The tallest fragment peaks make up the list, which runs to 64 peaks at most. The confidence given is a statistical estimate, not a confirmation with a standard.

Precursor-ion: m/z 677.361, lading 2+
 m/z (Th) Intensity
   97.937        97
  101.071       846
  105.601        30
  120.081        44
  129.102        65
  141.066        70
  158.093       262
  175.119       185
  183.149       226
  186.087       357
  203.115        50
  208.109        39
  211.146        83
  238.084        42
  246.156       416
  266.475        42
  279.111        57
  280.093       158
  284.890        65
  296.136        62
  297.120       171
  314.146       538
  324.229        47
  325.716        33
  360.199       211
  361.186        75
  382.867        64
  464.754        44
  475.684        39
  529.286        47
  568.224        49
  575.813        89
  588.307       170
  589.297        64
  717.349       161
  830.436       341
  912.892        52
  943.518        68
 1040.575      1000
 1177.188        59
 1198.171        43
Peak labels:
175.119 → y1 +R
246.156 → y2 +A
361.186 → y3 +N(deam)
589.297 → y5 +ID
717.349 → y6 +Q
830.436 → y7 +L
943.518 → y8 +I
1040.575 → y9 +P
186.087 → b2 +NA
314.146 → b3 +Q
575.813 → y10-18(2+)
296.136 → b3-18
297.120 → b3-17
158.093 → a2
183.149 → int PI-28
211.146 → int PI
324.229 → int PIL
101.071 → imm Q
Peptide call: NAQPILQIDN(deam)AR
Confidence: moderate, 70%
Not ruled out: NAQPILQ(deam)IDNAR [very low, 30%]
Measured neutral mass: 1352.707 Da

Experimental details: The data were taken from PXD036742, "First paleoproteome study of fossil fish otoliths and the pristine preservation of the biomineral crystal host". Organism of origin: Phycis phycis. Otoliths powdered, bleach/H2O2 oxidized, decalcified in acetic acid; soluble (3 kDa filtered) and insoluble (pellet) matrix; MED-FASP sequential trypsin then Glu-C digestion; nanoLC-MS/MS on Q Exactive Plus, positive DDA. Experimental condition: material: sagittal otolith (pooled fossil specimens); time: Miocene, ca. 14.8-14.6 million years; setting: fossil, preserved in clay deposit.